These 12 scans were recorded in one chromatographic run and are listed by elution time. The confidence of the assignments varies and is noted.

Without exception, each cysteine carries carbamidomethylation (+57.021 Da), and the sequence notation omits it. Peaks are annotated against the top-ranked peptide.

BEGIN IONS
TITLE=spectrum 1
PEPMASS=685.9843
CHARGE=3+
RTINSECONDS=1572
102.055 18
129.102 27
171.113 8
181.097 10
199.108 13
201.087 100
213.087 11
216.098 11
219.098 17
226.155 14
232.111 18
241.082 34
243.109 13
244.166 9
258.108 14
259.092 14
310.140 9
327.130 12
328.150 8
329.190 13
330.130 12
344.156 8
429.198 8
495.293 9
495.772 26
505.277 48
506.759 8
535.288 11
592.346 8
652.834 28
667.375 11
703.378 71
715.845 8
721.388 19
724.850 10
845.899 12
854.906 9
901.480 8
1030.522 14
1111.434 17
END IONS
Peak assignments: 219.10 = y(2), 721.39 = b(7), 854.91 = b(16)^2, 201.09 = y(2)-18, 330.13 = y(3)-18, 505.28 = b(5)-18, 703.38 = b(7)-18, 901.48 = b(9)-18, 1030.52 = b(10)-18, 724.85 = b(14)-18^2, 845.90 = b(16)-18^2, 102.06 = a(1), 199.11 = a(2), 216.10 = TN internal, 226.16 = PK internal, 241.08 = EE-18 internal, 243.11 = NQ internal, 258.11 = QE internal, 259.09 = EE internal, 310.14 = PTE-18 internal, 328.15 = PTE internal, 344.16 = TNQ internal, 429.20 = TPTE internal, 592.35 = PKPAPT internal
Matches:
  EPKPAPTPTETSETNQEEA - 60%
  none of these - 40%

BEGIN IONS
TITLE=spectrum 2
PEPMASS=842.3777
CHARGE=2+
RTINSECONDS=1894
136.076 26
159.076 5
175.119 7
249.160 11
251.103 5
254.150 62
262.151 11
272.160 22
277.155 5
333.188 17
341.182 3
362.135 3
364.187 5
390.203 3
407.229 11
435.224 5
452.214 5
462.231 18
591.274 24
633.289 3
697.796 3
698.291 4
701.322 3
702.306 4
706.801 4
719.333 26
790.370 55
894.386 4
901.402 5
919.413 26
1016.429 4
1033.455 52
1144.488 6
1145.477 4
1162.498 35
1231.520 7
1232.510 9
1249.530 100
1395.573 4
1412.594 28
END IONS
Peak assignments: 175.12 = y(1), 262.15 = y(2), 333.19 = y(3), 462.23 = y(4), 591.27 = y(5), 719.33 = y(6), 790.37 = y(7), 919.41 = y(8), 1033.46 = y(9), 1162.50 = y(10), 1249.53 = y(11), 1412.59 = y(12), 706.80 = y(12)^2, 159.08 = b(2), 272.16 = b(3), 435.22 = b(4), 894.39 = b(8), 701.32 = y(6)-18, 702.31 = y(6)-17, 901.40 = y(8)-18, 1016.43 = y(9)-17, 1144.49 = y(10)-18, 1145.48 = y(10)-17, 1231.52 = y(11)-18, 1232.51 = y(11)-17, 1395.57 = y(12)-17, 697.80 = y(12)-18^2, 698.29 = y(12)-17^2, 254.15 = b(3)-18, 633.29 = b(6)-18, 407.23 = a(4), 249.16 = LY-28 internal, 251.10 = YS internal, 277.16 = LY internal, 364.19 = SLY internal, 136.08 = Imm-Y
Matches:
  ASLYSENEAQEEASR - 99%

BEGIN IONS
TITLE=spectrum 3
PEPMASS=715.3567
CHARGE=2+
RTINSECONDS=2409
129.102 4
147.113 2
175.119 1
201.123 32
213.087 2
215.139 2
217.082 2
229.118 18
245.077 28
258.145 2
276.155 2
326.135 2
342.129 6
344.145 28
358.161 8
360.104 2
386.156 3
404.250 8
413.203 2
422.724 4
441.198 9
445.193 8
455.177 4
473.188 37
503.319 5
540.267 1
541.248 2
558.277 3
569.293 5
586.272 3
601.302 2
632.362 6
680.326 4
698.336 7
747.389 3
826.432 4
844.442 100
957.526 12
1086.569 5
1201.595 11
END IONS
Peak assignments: 147.11 = y(1), 276.16 = y(2), 404.25 = y(3), 503.32 = y(4), 632.36 = y(5), 747.39 = y(6), 844.44 = y(7), 422.72 = y(7)^2, 957.53 = y(8), 1086.57 = y(9), 1201.60 = y(10), 601.30 = y(10)^2, 229.12 = b(2), 344.15 = b(3), 473.19 = b(4), 586.27 = b(5), 129.10 = y(1)-18, 258.15 = y(2)-18, 826.43 = y(7)-18, 326.14 = b(3)-18, 455.18 = b(4)-18, 201.12 = a(2), 445.19 = a(4), 558.28 = a(5), 213.09 = PD internal, 217.08 = DE-28 internal, 245.08 = DE internal, 342.13 = PDE internal, 358.16 = LDE internal, 441.20 = PDEV internal, 569.29 = PDEVK internal, 698.34 = PDEVKE internal
Matches:
  DLDEIPDEVKEK - 99%

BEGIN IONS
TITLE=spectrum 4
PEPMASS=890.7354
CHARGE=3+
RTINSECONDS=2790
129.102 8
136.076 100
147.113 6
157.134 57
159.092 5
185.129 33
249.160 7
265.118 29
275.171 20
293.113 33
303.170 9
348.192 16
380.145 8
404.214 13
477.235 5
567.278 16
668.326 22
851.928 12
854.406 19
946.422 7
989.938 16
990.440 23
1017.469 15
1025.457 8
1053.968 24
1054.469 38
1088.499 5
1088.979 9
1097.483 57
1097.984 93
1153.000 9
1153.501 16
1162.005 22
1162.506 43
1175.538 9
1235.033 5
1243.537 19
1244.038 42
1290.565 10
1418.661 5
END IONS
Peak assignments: 147.11 = y(1), 275.17 = y(3), 404.21 = y(4), 567.28 = y(5), 668.33 = y(6), 854.41 = y(7), 1017.47 = y(8), 1088.50 = y(9), 1175.54 = y(10), 1290.57 = y(11), 1418.66 = y(12), 946.42 = y(16)^2, 989.94 = y(17)^2, 1025.46 = y(18)^2, 1053.97 = y(19)^2, 1097.48 = y(20)^2, 1162.01 = y(21)^2, 1243.54 = y(22)^2, 185.13 = b(2), 348.19 = b(3), 477.24 = b(4), 129.10 = y(1)-18, 1088.98 = y(20)-17^2, 1153.00 = y(21)-18^2, 1153.50 = y(21)-17^2, 1235.03 = y(22)-17^2, 157.13 = a(2), 265.12 = TY internal, 293.11 = YE internal, 380.15 = YES internal, 136.08 = Imm-Y, 159.09 = Imm-W, 990.44 = y(17)^2 M+1, 1054.47 = y(19)^2 M+1, 1097.98 = y(20)^2 M+1, 1162.51 = y(21)^2 M+1, 1244.04 = y(22)^2 M+1
Matches:
  ALYESGASSEQEKDSAYWTYEGAK - 99%

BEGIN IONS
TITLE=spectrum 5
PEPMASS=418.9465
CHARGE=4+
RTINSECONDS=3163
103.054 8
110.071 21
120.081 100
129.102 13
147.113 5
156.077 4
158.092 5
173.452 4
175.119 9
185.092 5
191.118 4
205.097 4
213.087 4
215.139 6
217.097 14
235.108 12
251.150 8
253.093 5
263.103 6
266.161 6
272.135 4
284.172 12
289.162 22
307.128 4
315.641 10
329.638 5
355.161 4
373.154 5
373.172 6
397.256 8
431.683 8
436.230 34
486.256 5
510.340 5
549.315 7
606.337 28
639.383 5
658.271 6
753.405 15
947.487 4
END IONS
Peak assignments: 175.12 = y(1), 289.16 = y(3), 436.23 = y(4), 549.32 = y(5), 606.34 = y(6), 753.41 = y(7), 947.49 = y(9), 263.10 = b(2), 158.09 = y(1)-17, 272.14 = y(3)-17, 235.11 = a(2), 185.09 = DP-28 internal, 205.10 = FG internal, 213.09 = DP internal, 253.09 = DH internal, 658.27 = PDHNGH internal, 110.07 = Imm-H, 120.08 = Imm-F
Matches:
  FDPDHNGHFGIFGGR - 99%

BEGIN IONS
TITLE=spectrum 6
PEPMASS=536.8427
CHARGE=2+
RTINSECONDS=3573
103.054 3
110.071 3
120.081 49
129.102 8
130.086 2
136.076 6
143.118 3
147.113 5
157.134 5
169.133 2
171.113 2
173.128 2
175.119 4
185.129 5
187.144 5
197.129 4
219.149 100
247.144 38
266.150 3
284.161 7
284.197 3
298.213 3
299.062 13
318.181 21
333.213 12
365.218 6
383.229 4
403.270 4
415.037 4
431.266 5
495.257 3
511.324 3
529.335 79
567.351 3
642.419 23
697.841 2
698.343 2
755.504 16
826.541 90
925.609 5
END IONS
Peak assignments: 147.11 = y(1), 333.21 = y(3), 529.34 = y(5), 642.42 = y(6), 755.50 = y(7), 826.54 = y(8), 925.61 = y(9), 247.14 = b(2), 318.18 = b(3), 431.27 = b(4), 129.10 = y(1)-18, 130.09 = y(1)-17, 511.32 = y(5)-18, 219.15 = a(2), 403.27 = a(4), 143.12 = VA-28 internal, 157.13 = AL-28 internal, 169.13 = PV-28 internal, 171.11 = VA internal, 185.13 = AL internal, 197.13 = PV internal, 266.15 = PVS-18 internal, 284.16 = PVS internal, 284.20 = VAL internal, 298.21 = ALI internal, 383.23 = PVSV internal, 120.08 = Imm-F
Matches:
  FVALIPVSVK - 99%

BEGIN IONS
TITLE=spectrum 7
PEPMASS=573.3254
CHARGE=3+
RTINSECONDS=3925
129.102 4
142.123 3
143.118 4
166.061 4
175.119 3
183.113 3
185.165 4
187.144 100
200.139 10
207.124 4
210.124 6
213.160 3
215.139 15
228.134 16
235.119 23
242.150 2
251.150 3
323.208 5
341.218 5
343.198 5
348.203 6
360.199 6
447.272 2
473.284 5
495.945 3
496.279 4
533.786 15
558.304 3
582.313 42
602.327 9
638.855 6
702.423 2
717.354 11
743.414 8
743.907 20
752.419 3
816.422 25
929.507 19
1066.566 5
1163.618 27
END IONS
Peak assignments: 175.12 = y(1), 360.20 = y(3), 473.28 = y(4), 602.33 = y(5), 717.35 = y(6), 816.42 = y(7), 929.51 = y(8), 1066.57 = y(9), 533.79 = y(9)^2, 1163.62 = y(10), 582.31 = y(10)^2, 638.86 = y(11)^2, 752.42 = y(13)^2, 215.14 = b(2), 343.20 = b(3), 743.41 = y(13)-18^2, 743.91 = y(13)-17^2, 187.14 = a(2), 185.17 = VI-28 internal, 200.14 = QV-28 internal, 207.12 = PH-28 internal, 213.16 = VI internal, 228.13 = QV internal, 235.12 = PH internal, 242.15 = IQ internal, 251.15 = HI internal, 341.22 = IQV internal, 348.20 = IPH internal, 447.27 = VIPH internal
Matches:
  TIQVIPHIVDEIANR - 99%

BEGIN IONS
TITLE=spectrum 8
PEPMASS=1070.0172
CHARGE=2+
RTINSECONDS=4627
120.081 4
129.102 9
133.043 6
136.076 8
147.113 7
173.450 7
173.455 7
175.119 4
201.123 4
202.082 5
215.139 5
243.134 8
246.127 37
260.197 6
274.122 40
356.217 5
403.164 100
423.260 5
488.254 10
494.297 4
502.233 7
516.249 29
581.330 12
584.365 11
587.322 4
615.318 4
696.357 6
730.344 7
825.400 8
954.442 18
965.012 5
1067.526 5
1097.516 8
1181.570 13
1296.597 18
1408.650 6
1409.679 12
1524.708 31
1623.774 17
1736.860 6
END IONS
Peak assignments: 147.11 = y(1), 260.20 = y(2), 423.26 = y(3), 494.30 = y(4), 581.33 = y(5), 696.36 = y(6), 825.40 = y(7), 954.44 = y(8), 1067.53 = y(9), 1181.57 = y(10), 1296.60 = y(11), 1409.68 = y(12), 1524.71 = y(13), 1623.77 = y(14), 1736.86 = y(15), 274.12 = b(2), 403.16 = b(3), 516.25 = b(4), 615.32 = b(5), 730.34 = b(6), 129.10 = y(1)-18, 133.04 = a(1), 246.13 = a(2), 488.25 = a(4), 587.32 = a(5), 215.14 = LE-28 internal, 243.13 = LE internal, 356.22 = LEI internal, 136.08 = Imm-Y
Matches:
  CLEIVDLDNIEEDSAYIK - 99%

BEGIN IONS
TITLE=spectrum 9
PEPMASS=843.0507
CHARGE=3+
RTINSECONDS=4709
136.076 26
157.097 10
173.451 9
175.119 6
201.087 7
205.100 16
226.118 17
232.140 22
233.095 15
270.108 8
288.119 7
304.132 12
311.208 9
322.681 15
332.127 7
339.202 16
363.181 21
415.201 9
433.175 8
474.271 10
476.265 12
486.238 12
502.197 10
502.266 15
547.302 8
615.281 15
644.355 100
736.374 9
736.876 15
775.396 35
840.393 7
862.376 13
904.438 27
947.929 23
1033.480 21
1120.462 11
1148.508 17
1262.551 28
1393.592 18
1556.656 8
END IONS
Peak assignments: 175.12 = y(1), 232.14 = y(2), 363.18 = y(3), 476.27 = y(4), 547.30 = y(5), 644.36 = y(6), 322.68 = y(6)^2, 775.40 = y(7), 904.44 = y(8), 1033.48 = y(9), 1148.51 = y(10), 1262.55 = y(11), 1393.59 = y(12), 1556.66 = y(13), 947.93 = y(17)^2, 233.10 = b(2), 304.13 = b(3), 433.18 = b(4), 862.38 = y(15)-17^2, 502.20 = b(5)-18, 615.28 = b(6)-18, 840.39 = b(9)-18, 205.10 = a(2), 201.09 = AE internal, 226.12 = PGA internal, 270.11 = AES-18 internal, 288.12 = AES internal, 332.13 = MAE internal, 339.20 = IPGA internal, 502.27 = PGALY internal, 136.08 = Imm-Y
Matches:
  TMAESIPGALYMNDEEMPALMGR - 99%

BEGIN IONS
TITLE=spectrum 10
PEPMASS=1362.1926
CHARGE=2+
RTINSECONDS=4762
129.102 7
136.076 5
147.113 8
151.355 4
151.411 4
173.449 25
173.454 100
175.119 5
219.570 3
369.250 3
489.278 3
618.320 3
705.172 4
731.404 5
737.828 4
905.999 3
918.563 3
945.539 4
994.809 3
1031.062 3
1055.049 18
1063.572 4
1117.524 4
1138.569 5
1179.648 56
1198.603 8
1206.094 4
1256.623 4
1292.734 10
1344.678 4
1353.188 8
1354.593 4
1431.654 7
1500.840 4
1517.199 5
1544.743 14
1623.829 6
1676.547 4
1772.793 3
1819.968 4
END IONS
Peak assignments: 175.12 = y(1), 489.28 = y(4), 618.32 = y(5), 731.40 = y(6), 945.54 = y(8), 1179.65 = y(10), 1292.73 = y(11), 1500.84 = y(13), 1819.97 = y(16), 1055.05 = y(19)^2, 1198.60 = y(22)^2, 1431.65 = b(14), 1544.74 = b(15), 1353.19 = precursor-18^2
Matches:
  IVDATDGMTATFAHIPHTILENISR - 90%

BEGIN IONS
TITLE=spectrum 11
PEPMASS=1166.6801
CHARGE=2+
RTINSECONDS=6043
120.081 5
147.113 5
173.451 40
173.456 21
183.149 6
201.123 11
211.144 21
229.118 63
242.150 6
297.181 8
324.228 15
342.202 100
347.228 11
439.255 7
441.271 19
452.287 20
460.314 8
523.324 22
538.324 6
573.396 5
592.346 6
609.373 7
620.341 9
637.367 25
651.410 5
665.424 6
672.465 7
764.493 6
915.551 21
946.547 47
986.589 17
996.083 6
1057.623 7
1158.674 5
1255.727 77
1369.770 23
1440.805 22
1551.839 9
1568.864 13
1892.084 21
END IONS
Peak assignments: 147.11 = y(1), 347.23 = y(3), 460.31 = y(4), 573.40 = y(5), 672.47 = y(6), 915.55 = y(9), 986.59 = y(10), 1057.62 = y(11), 1158.67 = y(12), 1255.73 = y(13), 1369.77 = y(14), 1440.81 = y(15), 1568.86 = y(16), 1892.08 = y(19), 946.55 = y(19)^2, 996.08 = y(20)^2, 229.12 = b(2), 342.20 = b(3), 441.27 = b(4), 538.32 = b(5), 651.41 = b(6), 764.49 = b(7), 1551.84 = y(16)-17, 201.12 = a(2), 183.15 = PL-28 internal, 211.14 = PL internal, 242.15 = LQ internal, 324.23 = PLL internal, 452.29 = PLLQ internal, 523.32 = PLLQA internal, 637.37 = PLLQAN internal
Matches:
  DLLVPLLQANPTAAGADVILSLK - 99%

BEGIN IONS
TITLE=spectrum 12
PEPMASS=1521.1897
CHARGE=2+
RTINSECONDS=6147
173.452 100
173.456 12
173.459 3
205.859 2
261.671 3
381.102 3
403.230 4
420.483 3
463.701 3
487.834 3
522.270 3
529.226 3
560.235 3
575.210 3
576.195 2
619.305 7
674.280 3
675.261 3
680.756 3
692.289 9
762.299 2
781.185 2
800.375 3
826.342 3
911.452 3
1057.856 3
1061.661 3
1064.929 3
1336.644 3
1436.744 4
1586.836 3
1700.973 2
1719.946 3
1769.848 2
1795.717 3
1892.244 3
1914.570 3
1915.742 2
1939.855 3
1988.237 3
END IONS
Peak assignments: 403.23 = y(5), 619.31 = y(7), 692.29 = b(6), 575.21 = b(5)-18, 576.20 = b(5)-17, 674.28 = b(6)-18, 675.26 = b(6)-17
Matches:
  EYDANVITSSVEMAQFYETMISEGAGAK - 60%
  none of these - 40%

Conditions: Organisms in this study: Sulfurospirillum multivorans and Sulfurospirillum cavolei NBRC 109482. Experimental condition: material: cells; extract: crude extract, short SDS gel cleanup. Digestion was done with trypsin. Acquisition details: instrument Orbitrap Fusion, fragmentation HCD.